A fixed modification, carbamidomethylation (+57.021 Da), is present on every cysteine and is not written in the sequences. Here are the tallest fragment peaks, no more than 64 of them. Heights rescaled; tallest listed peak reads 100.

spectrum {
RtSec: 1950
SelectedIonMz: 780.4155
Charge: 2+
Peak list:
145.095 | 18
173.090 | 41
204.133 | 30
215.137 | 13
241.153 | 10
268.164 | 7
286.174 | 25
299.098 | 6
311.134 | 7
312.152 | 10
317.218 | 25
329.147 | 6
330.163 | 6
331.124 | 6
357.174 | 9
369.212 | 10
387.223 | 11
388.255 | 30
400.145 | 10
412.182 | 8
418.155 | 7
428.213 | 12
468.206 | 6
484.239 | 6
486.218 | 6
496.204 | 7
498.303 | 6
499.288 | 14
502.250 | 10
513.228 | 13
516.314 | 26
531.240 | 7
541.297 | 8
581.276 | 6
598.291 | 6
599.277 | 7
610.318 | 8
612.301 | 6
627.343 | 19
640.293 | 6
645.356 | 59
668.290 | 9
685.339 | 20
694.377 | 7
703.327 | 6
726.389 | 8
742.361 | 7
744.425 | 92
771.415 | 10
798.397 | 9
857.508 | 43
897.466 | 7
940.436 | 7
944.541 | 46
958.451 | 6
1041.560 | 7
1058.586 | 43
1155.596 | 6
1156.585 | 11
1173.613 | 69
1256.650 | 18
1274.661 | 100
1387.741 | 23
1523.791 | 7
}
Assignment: TALTDNSIVEQALGK - 0.99
Molecular formula: C66H114N18O25
Matched intensity: 81%
Bonds covered: 12 of 14
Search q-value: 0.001
Neutral mass: 1558.816 Da
Fragment matches: a2 (145.095); b2 (173.090); y2 (204.133); int(LT) (215.137); b3-H2O (268.164); b3 (286.174); int(EQA-H2O) (311.134); y3 (317.218); int(EQA) (329.147); int(TDN) (331.124); int(VEQ) (357.174); b4-H2O (369.212); b4 (387.223); y4 (388.255); int(TDNS) (418.155); int(VEQA) (428.213); b5-H2O (484.239); y5-NH3 (499.288); b5 (502.250); y5 (516.314); y6-H2O (627.343); y6 (645.356); y13²⁺ (694.377); b7 (703.327); y7 (744.425); p-H2O²⁺ (771.415); b8-H2O (798.397); y8 (857.508); b9-H2O (897.466); y9 (944.541); y10-NH3 (1041.560); y10 (1058.586); y11-H2O (1155.596); y11-NH3 (1156.585); y11 (1173.613); y12-H2O (1256.650); y12 (1274.661); y13 (1387.741)

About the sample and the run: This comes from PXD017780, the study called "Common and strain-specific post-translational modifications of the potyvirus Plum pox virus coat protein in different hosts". Sample conditions: material: purified virions; extract: phosphopeptide enrichment (IMAC). The proteins had been digested by trypsin. Spectra were acquired on TripleTOF 5600.